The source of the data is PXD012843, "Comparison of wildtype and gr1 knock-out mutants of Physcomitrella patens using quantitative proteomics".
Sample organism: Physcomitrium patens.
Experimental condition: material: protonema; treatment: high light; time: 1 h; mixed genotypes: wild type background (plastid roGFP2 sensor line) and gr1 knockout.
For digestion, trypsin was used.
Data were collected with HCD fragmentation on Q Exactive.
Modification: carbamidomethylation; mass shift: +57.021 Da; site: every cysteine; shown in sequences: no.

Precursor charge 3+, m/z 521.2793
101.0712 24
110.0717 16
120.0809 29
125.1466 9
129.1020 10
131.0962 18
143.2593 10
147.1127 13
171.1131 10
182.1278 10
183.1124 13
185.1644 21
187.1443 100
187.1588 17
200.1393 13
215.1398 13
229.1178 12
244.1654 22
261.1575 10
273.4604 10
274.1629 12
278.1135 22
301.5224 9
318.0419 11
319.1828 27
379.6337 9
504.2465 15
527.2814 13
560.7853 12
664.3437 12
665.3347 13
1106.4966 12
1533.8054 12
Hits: {"TLQVIDLDHPDAPK": "99%"}
Chemical formula: C69H112N18O23 | Mass error: +0.8 ppm | Explained intensity: 49% | Backbone bonds with an ion: 7 of 13 | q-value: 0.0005 | Precursor neutral mass: 1560.816 Da
Assignments:
y1	147.1127
y2	244.1654
y5	527.2814
y6	664.3437
y9 2+	504.2465
y10 2+	560.7853
b2	215.1398
y1-H2O	129.1020
y12-H2O 2+	665.3347
a2	187.1443
int ID	229.1178
immonium Q	101.0712
immonium H	110.0717